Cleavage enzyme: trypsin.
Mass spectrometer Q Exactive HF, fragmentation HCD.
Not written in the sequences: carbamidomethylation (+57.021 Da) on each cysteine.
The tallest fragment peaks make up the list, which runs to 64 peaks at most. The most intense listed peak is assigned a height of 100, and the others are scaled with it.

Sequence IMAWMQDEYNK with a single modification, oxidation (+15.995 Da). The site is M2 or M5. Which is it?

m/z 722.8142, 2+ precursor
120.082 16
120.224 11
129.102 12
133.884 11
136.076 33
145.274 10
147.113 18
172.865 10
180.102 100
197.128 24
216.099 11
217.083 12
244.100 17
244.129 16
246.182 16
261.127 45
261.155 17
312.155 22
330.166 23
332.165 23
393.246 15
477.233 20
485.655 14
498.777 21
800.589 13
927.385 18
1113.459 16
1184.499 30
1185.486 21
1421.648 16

The residue carrying it is M2: IM[+15.9949]AWMQDEYNK. The observation of b2 at 261.127, b3 at 332.165 and y9 at 1184.499 is consistent with M2 and inconsistent with M5.

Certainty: 99%
Matched peaks:
129.102 y1-H2O
136.076 immonium Y
147.113 y1
197.128 b2-CH4SO
244.129 y2-NH3
261.127 b2
261.155 y2
332.165 b3
927.385 y7
1113.459 y8
1184.499 y9